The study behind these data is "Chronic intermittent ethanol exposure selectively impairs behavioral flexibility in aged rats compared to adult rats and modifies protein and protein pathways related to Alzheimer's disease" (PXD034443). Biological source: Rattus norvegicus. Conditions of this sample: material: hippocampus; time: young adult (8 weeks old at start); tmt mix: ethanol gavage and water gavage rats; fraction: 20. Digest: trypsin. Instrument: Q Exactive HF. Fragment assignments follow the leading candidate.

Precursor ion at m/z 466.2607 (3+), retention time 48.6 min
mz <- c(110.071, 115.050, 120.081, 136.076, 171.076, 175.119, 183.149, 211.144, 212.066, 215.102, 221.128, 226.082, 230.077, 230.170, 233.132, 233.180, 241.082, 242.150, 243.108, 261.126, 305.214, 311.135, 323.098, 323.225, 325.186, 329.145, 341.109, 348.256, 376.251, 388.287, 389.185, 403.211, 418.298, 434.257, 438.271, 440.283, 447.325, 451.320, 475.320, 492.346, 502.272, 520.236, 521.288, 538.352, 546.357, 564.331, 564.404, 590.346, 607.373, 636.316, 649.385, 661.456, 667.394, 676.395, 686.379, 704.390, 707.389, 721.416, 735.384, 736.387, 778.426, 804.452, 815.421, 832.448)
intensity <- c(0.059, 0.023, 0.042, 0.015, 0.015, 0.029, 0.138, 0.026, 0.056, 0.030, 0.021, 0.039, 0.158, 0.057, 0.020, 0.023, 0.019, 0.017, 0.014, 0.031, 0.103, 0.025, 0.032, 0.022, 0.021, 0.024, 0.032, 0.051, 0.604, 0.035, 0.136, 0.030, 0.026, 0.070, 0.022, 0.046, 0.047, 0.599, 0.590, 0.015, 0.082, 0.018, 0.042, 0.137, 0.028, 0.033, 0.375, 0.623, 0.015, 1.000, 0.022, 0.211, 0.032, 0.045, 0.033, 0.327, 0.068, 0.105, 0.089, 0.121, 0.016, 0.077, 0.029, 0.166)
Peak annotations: 451.320 is y1, 538.352 is y2, 667.394 is y3, 261.126 is b2, 389.185 is b3, 502.272 is b4, 649.385 is y3-18, 778.426 is y4-18, 325.186 is b3-64, 438.271 is b4-64, 233.132 is a2, 305.214 is tag ion
Candidate: M(ox)LQLVEESK(tmtpro)
Confidence in the match: 99%
Mods: oxidation on M1 and a TMTpro tag on K9
Theoretical neutral mass: 1395.7604 Da
Share of listed intensity explained: 17%
Backbone bonds with an ion: 6 of 8
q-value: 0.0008
From protein: Synaptosomal-associated protein 25 (Snap25, P60881)
Protein's organism: Rattus norvegicus
Order not fixed by the main ion series: M1-L2, V5-E6